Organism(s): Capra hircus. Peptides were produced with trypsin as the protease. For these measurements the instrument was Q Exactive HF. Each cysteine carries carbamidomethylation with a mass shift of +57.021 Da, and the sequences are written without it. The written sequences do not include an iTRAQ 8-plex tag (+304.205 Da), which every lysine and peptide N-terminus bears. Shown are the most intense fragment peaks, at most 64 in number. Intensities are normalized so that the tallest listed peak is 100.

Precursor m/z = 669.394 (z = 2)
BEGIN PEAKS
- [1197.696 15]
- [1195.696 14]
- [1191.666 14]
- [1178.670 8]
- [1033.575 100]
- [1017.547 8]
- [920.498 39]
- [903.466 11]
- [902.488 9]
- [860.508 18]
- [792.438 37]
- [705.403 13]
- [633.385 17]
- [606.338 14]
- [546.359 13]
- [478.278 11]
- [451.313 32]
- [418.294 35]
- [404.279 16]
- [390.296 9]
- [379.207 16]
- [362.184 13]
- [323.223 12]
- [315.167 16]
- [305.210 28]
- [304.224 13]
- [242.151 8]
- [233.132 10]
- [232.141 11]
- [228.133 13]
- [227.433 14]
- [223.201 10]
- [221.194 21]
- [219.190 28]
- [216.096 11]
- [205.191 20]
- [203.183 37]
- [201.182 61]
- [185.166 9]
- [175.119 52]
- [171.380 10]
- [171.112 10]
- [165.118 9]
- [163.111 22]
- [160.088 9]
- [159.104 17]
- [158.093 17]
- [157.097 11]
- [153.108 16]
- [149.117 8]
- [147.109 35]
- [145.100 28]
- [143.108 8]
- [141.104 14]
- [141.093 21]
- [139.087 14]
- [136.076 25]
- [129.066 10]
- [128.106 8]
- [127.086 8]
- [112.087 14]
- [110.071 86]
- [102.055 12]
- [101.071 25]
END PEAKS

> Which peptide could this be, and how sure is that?
  LQSVQVFGR [firm]

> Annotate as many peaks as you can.
101.071 = imm. Q, 112.087 = imm. R-NH3, 158.093 = y1-NH3, 175.119 = y1, 232.141 = y2, 315.167 = int QSV, 362.184 = y3-NH3, 379.207 = y3, 390.296 = a1, 418.294 = b1, 478.278 = y4, 546.359 = b2, 606.338 = y5, 633.385 = b3, 705.403 = y6, 792.438 = y7, 860.508 = b5, 902.488 = y8-H2O, 903.466 = y8-NH3, 920.498 = y8